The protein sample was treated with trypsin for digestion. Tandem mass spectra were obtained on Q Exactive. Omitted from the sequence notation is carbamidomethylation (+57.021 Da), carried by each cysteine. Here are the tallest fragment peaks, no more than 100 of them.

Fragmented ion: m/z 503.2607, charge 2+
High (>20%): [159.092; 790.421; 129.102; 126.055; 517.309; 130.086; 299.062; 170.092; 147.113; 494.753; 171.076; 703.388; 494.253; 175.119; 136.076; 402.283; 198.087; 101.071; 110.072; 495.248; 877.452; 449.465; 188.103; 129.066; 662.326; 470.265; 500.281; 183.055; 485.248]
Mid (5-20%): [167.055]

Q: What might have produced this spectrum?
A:
#1 QSSWDRVK (high)

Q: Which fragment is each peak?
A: a_1 = 101.071; y_1-H2O = 129.102; y_1-NH3 = 130.086; y_1 = 147.113; imm(W) = 159.092; a_2 = 188.103; b_2-H2O = 198.087; y_3 = 402.283; prec-H2O²⁺ = 494.253; prec-H2O²⁺ 13C = 494.753; y_4-NH3 = 500.281; y_4 = 517.309; y_5 = 703.388; y_6 = 790.421; y_7 = 877.452